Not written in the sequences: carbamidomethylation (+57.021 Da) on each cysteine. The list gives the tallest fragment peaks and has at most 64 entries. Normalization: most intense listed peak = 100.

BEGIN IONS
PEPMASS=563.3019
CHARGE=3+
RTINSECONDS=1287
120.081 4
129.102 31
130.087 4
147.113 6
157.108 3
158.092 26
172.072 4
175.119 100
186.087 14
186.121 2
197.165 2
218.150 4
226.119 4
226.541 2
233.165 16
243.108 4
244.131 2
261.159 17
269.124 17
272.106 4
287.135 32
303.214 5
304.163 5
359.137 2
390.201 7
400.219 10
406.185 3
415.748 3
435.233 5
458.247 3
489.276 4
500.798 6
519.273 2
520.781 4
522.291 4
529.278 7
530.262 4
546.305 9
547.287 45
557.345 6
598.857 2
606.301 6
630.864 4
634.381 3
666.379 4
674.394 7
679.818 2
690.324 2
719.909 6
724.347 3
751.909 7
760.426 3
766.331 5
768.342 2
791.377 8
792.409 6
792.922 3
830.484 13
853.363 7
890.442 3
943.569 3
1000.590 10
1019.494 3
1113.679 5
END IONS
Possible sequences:
#1 NAGNAM[+15.9949]LGIGVGKGEKR | 99%
Modified residues: oxidation on M6 | Calculated monoisotopic mass: 1686.8835 Da | Bonds covered: 12 of 16 | Source protein: Cell division protein FtsZ (ftsZ, H9UAH5) | Protein positions: 229-245 | Measured neutral mass: 1686.884 Da
Marked peaks: y1 = 175.119, y2 = 303.214, y4 = 489.276, y6 = 674.394, y8 = 830.484, y8²⁺ = 415.748, y9 = 943.569, y10 = 1000.590, y10²⁺ = 500.798, y11 = 1113.679, y11²⁺ = 557.345, y12²⁺ = 630.864, y13²⁺ = 666.379, y15²⁺ = 751.909, b2 = 186.087, b3 = 243.108, y1-H2O = 157.108, y12-CH4SO²⁺ = 598.857, y13-CH4SO²⁺ = 634.381, y15-CH4SO²⁺ = 719.909, a2 = 158.092

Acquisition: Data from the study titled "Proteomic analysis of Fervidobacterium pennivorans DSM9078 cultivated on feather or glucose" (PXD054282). Source organism: Fervidobacterium pennivorans DSM 9078. The sample: strain: DSM 9078; genome: CP003260. Enzyme: trypsin. The measurements were made on Orbitrap Exploris 480.